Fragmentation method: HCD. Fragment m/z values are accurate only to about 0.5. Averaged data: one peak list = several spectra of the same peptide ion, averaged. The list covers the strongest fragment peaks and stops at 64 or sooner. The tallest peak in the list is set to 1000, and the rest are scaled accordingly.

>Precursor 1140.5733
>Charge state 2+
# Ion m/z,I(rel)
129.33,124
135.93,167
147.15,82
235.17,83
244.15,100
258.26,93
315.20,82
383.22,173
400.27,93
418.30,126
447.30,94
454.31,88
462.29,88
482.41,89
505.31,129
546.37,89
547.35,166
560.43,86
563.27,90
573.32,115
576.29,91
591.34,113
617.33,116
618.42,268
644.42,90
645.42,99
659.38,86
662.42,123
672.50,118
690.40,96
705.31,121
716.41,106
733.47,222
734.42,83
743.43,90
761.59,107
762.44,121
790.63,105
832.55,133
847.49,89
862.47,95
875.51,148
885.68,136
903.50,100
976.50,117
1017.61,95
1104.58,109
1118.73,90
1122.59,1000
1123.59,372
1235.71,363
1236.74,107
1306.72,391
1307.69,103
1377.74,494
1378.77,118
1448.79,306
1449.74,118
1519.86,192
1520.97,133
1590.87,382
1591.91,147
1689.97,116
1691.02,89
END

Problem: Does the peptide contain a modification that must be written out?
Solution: No, there is none to report.

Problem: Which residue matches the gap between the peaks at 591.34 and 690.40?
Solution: The spacing comes out at 99.06. That corresponds to valine (V), residue mass 99.07.

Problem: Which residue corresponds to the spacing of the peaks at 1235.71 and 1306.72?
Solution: Peak-to-peak difference 71.01; matches alanine (A), residue mass 71.04.

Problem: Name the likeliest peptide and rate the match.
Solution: LGEGAYVAAAAALPYEDAEGLTK (very high, 99%)

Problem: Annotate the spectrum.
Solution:
147.15 → y1+
400.27 → a5+
418.30 → y4+
547.35 → y5+
563.27 → a6+
573.32 → b6-H2O+
591.34 → b6+
618.42 → y6+
662.42 → a7+
672.50 → b7-H2O+
690.40 → b7+
716.41 → y7-NH3+
733.47 → y7+
734.42 → y7+ 13C
743.43 → b8-H2O+
761.59 → b8+
832.55 → b9+
862.47 → y8+
875.51 → a10+
903.50 → b10+
1017.61 → a12+
1104.58 → y10-H2O+
1122.59 → y10+
1123.59 → y10+ 13C
1235.71 → y11+
1236.74 → y11+ 13C
1306.72 → y12+
1307.69 → y12+ 13C
1377.74 → y13+
1378.77 → y13+ 13C
1448.79 → y14+
1449.74 → y14+ 13C
1519.86 → y15+
1520.97 → y15+ 13C
1590.87 → y16+
1591.91 → y16+ 13C
1689.97 → y17+
1691.02 → y17+ 13C

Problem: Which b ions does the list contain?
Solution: b6, b7, b8, b9 and b10.

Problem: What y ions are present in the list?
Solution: y1, y4, y5, y6, y7, y8, y10, y11, y12, y13, y14, y15, y16 and y17.